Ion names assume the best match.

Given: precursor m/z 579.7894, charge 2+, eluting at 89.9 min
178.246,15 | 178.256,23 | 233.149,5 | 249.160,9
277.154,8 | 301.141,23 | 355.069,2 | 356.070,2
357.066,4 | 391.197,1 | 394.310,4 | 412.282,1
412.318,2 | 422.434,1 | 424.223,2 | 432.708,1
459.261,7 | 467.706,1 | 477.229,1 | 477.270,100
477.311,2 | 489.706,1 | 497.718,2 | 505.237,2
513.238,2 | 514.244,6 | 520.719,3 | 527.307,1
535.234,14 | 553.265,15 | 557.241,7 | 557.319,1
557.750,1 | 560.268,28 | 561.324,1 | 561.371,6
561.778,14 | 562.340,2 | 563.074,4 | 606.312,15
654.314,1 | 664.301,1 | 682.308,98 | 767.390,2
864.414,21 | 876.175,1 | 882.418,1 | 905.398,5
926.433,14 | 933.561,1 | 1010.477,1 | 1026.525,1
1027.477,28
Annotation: 233.149 [y2]; 249.160 [a2]; 277.154 [b2]; 424.223 [b3]; 459.261 [y4-H2O]; 477.270 [y4]; 553.265 [b4]; 606.312 [y5]; 654.314 [a5]; 664.301 [b5-H2O]; 682.308 [b5]; 864.414 [y7-H2O]; 882.418 [y7]; 926.433 [b7]; 1027.477 [b8]
Sequence: YIFEEPFTI
Confidence: 99%
Modified residues: none
Chemical formula: C58H79N9O16
Precursor error: -0.2 ppm
Share of listed intensity explained: 63%
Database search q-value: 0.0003
From protein: ATP-dependent 6-phosphofructokinase, muscle type (PFKM, P08237)
Precursor neutral mass: 1157.564 Da
Stretches of unproven order: Y1-I2, P6-F7

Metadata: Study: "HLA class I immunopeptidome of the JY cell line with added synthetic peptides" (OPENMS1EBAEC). Species: Homo sapiens. Sample conditions: strain: JY cell line. No digest: the peptides were measured without adding a protease. Fragmentation mode: CID.